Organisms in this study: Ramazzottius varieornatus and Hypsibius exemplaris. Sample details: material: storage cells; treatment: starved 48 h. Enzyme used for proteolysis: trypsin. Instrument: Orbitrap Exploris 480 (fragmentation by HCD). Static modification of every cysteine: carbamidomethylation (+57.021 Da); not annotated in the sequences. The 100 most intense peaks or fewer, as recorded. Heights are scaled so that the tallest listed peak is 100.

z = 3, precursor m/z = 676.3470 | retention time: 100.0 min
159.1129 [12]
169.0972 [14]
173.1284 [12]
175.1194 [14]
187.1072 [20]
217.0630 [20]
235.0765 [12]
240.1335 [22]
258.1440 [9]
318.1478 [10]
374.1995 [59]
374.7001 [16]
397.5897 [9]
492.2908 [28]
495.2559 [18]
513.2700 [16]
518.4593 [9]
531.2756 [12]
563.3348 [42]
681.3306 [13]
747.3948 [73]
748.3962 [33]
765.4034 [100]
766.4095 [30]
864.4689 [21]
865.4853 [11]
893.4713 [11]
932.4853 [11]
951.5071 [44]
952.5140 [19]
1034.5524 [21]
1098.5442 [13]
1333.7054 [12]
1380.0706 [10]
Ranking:
#1 VSAATTVEGIM[+15.9949]SVW[+15.9949]AGFIR | 0.90
Precursor mass error: -0.1 ppm
Cleavages seen: 10 of 18
Species: Ramazzottius varieornatus
Measured neutral mass: 2026.019 Da
Ions assigned:
y(1) 175.1194
y(4) 492.2908
y(5) 563.3348
y(6) 765.4034
y(7) 864.4689
y(8) 951.5071
y(9) 1098.5442
b(2) 187.1072
b(3) 258.1440
b(6) 531.2756
b(2)-H2O 169.0972
b(3)-H2O 240.1335
b(6)-H2O 513.2700
a(2) 159.1129
int(M[+15.9949]S-H2O) 217.0630
int(M[+15.9949]S) 235.0765
int(GIM[+15.9949]) 318.1478
y(6) iso1 766.4095
y(8) iso1 952.5140